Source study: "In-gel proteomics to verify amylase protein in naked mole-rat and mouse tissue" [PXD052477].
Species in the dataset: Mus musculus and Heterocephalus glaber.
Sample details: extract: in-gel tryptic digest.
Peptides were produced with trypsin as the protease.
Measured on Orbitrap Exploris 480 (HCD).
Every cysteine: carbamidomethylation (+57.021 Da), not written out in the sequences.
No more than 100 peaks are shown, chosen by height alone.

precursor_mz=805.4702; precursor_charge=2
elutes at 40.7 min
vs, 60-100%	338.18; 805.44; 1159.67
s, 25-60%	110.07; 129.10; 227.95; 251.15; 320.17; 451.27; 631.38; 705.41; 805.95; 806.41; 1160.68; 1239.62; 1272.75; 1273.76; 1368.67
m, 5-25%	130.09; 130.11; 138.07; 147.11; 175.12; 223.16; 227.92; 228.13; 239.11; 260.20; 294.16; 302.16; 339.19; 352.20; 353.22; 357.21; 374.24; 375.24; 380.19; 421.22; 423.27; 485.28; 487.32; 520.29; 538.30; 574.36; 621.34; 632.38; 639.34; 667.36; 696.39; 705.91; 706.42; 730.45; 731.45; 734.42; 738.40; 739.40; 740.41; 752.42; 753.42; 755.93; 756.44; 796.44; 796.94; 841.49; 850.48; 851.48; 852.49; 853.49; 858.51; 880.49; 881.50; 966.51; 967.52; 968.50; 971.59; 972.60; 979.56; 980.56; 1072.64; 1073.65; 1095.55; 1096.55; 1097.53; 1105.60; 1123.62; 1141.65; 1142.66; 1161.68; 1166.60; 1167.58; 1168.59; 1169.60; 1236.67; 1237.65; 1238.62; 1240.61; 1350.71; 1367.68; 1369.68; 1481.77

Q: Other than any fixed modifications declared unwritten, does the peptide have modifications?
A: No reportable modification.

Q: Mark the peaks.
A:
147.11	y1
260.20	y2
374.24	y3
487.32	y4
574.36	y5
631.38	y6
730.45	y7
858.51	y8
971.59	y9
1072.64	y10
1159.67	y11
1272.75	y12
705.41	y13^2+
755.93	y14^2+
338.18	b3
451.27	b4
538.30	b5
639.34	b6
752.42	b7
880.49	b8
979.56	b9
1123.62	b11
129.10	y1-H2O
130.09	y1-NH3
357.21	y3-NH3
841.49	y8-NH3
1141.65	y11-H2O
1142.66	y11-NH3
696.39	y13-H2O^2+
320.17	b3-H2O
520.29	b5-H2O
621.34	b6-H2O
734.42	b7-H2O
1105.60	b11-H2O
667.36	b13-NH3^2+
423.27	a4
223.16	internal-HL-CO
228.13	internal-QV
239.11	internal-TH
251.15	internal-HL
352.20	internal-THL
110.07	H immonium
130.11	y1-H2O M+1
339.19	b3 M+1
375.24	y3 M+1
705.91	y13^2+ M+1
706.42	y13^2+ M+2
731.45	y7 M+1
753.42	b7 M+1
756.44	y14^2+ M+1
881.50	b8 M+1
972.60	y9 M+1
980.56	b9 M+1
1073.65	y10 M+1
1160.68	y11 M+1
1161.68	y11 M+2
1273.76	y12 M+1

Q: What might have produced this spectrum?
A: VTHLSTLQVGSLNIK (confidence 99%)